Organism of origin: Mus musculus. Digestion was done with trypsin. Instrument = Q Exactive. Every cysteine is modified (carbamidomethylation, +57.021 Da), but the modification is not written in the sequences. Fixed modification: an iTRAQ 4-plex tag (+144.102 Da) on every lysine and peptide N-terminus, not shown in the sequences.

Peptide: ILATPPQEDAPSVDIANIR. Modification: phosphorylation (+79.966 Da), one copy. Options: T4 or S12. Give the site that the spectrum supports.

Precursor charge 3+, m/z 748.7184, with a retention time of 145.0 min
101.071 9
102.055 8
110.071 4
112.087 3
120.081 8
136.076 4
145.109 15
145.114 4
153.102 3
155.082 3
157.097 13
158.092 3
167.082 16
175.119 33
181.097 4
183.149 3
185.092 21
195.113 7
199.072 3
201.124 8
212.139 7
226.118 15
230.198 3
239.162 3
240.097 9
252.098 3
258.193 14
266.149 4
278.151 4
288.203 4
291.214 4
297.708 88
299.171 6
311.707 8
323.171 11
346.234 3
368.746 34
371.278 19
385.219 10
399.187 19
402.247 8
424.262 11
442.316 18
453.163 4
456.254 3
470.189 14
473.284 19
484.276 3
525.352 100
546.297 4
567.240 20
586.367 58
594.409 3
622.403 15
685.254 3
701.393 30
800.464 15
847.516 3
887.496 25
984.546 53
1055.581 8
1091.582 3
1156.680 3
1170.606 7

The peptide is ILAT(ph)PPQEDAPSVDIANIR; the site is T4. Ion evidence (y_8 at 887.496, y_9 at 984.546 and y_10 at 1055.581) fits T4, not S12.

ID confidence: very strong, 99%
Peak annotations:
y_1: 175.12
y_2: 288.20
y_3: 402.25
y_4: 473.28
y_5: 586.37
y_6: 701.39
y_7: 800.46
y_8: 887.50
y_9: 984.55
y_10: 1055.58
y_11: 1170.61
b_1: 258.19
b_2: 371.28
b_3: 442.32
y_1-17: 158.09
y_3-17: 385.22
y_4-17: 456.25
b_4-98: 525.35
b_5-98: 622.40
b_7-98: 847.52
b_9-98: 1091.58
a_1: 230.20
internal PS-28: 157.10
internal PS-18: 167.08
internal PS: 185.09
internal PP: 195.11
internal PQ: 226.12
internal IAN: 299.17
internal PPQ: 323.17
internal PSVD: 399.19
internal PQED: 470.19
internal PPQED: 567.24
imm(Q): 101.07
imm(E): 102.06
imm(R-17): 112.09
intact tag: 145.11